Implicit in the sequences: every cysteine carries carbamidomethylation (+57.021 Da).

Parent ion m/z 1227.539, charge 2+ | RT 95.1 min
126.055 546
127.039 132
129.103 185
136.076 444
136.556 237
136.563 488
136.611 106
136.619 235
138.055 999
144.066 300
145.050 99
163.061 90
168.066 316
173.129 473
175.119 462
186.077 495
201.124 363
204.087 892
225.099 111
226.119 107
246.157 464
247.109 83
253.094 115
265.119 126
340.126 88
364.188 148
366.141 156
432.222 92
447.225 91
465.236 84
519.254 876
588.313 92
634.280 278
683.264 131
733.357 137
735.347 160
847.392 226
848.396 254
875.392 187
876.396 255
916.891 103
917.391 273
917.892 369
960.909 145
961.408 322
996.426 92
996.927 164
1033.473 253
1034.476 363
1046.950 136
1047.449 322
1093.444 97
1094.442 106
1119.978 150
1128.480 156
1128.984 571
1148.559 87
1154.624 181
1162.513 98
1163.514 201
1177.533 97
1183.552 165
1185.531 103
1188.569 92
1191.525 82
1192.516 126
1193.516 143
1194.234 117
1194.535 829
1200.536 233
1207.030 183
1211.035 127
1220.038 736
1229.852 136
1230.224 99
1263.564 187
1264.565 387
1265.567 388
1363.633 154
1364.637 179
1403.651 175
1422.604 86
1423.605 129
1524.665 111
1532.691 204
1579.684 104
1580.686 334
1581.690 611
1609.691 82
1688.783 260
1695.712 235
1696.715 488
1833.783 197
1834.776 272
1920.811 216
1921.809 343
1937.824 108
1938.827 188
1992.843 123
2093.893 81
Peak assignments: {"y1": 175.119, "y2": 246.157, "y4": 432.222, "y5": 519.254, "y6": 634.280, "y8": 847.392, "y9": 1033.473, "y10": 1162.513, "y11": 1263.564, "y14": 1579.684, "b2": 201.124, "b3": 364.188, "b4": 465.236, "b8": 875.392, "b4-H2O": 447.225, "a2": 173.129, "SHD internal": 340.126, "Y immonium": 136.076}
Leading candidate: TVYTASHDGCVTEWNVDSGEAR - 99%
Matched intensity: 20%
Organism: Bombyx mori
Observed mass: 2453.063 Da
Order not shown by the fragments: T1-V2, A5-D8, G9-V11, N15-V16, G19-E20

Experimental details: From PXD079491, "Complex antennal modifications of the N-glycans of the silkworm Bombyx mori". The sample under study is from Bombyx mori. Recorded for this sample: extract: HILIC glycopeptide enrichment, trypsin in-solution digest. Proteins were cut into peptides with trypsin. The instrument was Q Exactive HF, and the fragmentation method was HCD.